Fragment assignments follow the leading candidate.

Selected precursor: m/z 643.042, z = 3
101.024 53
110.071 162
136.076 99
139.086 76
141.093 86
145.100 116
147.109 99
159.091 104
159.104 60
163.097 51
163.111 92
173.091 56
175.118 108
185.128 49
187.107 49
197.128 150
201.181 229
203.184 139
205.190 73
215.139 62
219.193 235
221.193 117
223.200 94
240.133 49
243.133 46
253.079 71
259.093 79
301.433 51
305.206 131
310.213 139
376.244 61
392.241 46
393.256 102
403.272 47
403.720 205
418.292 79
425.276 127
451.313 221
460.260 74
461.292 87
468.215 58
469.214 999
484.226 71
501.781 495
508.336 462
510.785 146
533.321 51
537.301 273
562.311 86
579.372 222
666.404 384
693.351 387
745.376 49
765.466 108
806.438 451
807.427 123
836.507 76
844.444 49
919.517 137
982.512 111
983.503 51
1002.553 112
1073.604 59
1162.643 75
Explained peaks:
- 451.313: y1 +K(itraq8)
- 508.336: y2 +G
- 579.372: y3 +A
- 666.404: y4 +S
- 765.466: y5 +V
- 836.507: y6 +A
- 376.244: b1 +(itraq8)-A
- 562.311: b3 +EG
- 693.351: b4 +M
- 806.438: b5 +I
- 919.517: b6 +L
- 1162.643: b9 +TAA
- 1002.553: b7-18
Candidate: (itraq8)-AEGMILTAAVSAGK(itraq8)
Assignment confidence: 50%
Next best: (itraq8)-AEGMLLTAAVSAGK(itraq8) - 50%
The sequence fits with Ile and with Leu.

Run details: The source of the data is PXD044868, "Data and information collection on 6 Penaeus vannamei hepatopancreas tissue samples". Biological source: Penaeus vannamei. Experimental condition: material: hepatopancreas; treatment: white spot syndrome virus infection; time: 12 h post infection. Digest: trypsin. Data acquired on Q Exactive HF.